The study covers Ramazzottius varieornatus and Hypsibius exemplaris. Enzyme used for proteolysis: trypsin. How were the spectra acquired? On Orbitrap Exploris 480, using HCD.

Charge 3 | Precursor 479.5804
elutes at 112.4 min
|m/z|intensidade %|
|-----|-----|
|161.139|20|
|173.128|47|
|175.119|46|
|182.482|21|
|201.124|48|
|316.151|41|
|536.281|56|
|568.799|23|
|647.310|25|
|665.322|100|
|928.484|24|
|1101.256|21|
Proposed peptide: TVDIETIEDFVR
Reliability: 90%
Modifications: none; Elemental formula: C63H101N15O23; Calculated monoisotopic mass: 1435.7195 Da; Mass error: -0.1 ppm; Explained intensity: 77%; Bonds covered: 5 of 11; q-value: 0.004; Source protein: Vitellogenin domain-containing protein (RvY_01091-1, A0A1D1UL60); Measured neutral mass: 1435.719 Da; Stretches of unproven order: T1-V2, I4-I7, D9-V11
Assigned peaks:
173.128	a2
175.119	y1
201.124	b2
316.151	b3
536.281	y4
647.310	y5-H2O
665.322	y5